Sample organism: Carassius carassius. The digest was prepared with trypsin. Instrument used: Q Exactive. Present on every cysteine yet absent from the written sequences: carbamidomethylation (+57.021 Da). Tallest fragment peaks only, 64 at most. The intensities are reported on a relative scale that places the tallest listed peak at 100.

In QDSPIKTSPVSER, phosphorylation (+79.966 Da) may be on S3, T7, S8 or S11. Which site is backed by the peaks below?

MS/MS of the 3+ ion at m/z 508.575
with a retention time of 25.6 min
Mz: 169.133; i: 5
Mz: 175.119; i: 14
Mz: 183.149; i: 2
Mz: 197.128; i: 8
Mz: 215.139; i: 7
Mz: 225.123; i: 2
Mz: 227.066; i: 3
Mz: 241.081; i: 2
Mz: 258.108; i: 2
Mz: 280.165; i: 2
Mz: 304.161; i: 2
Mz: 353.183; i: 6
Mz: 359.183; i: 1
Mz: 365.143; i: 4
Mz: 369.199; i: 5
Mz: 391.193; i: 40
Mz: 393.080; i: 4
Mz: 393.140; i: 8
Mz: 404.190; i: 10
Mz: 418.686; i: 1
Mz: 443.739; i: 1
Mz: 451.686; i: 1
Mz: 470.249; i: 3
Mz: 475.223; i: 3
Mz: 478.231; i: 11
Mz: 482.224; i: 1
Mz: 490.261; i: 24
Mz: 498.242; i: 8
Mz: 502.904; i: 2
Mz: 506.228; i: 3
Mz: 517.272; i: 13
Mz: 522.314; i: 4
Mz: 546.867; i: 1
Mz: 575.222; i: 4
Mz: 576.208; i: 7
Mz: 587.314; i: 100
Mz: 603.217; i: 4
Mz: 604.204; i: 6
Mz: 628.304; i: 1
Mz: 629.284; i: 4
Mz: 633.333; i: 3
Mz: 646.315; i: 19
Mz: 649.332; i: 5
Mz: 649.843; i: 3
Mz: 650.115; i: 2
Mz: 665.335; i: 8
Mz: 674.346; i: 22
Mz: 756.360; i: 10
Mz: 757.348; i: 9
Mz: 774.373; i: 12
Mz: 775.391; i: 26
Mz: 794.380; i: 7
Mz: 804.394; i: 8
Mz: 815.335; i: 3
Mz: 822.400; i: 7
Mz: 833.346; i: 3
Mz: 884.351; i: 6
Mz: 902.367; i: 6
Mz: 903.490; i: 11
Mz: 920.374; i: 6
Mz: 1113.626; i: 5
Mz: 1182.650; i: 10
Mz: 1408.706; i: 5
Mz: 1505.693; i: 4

Supporting ion data: y7 at 775.391, y8 at 903.490 and y10 at 1113.626. Fit: S3, not T7. Judged by y6 at 674.346, y7 at 775.391 and y8 at 903.490, the fit is to S3 and not to S8. S3, not S11, is consistent with y3 at 391.193, y5 at 587.314 and y7 at 775.391. The location is S3: QDS[+79.9663]PIKTSPVSER.

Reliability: 0.99
Fragment ions: 587.314 [y5], 391.193 [y3], 775.391 [y7], 490.261 [y4], 674.346 [y6], 175.119 [y1], 903.490 [y8], 1182.650 [y11-H3PO4], 197.128 [internal PV], 920.374 [b8-NH3], 604.204 [b5-NH3], 169.133 [internal PV-CO], 1113.626 [y10], 393.080 [b3-H2O], 603.217 [b5-H2O], 227.066 [b2-NH3], 833.346 [b7-NH3], 304.161 [y2], 502.904 [precursor-NH3+++], 443.739 [y8-NH3++]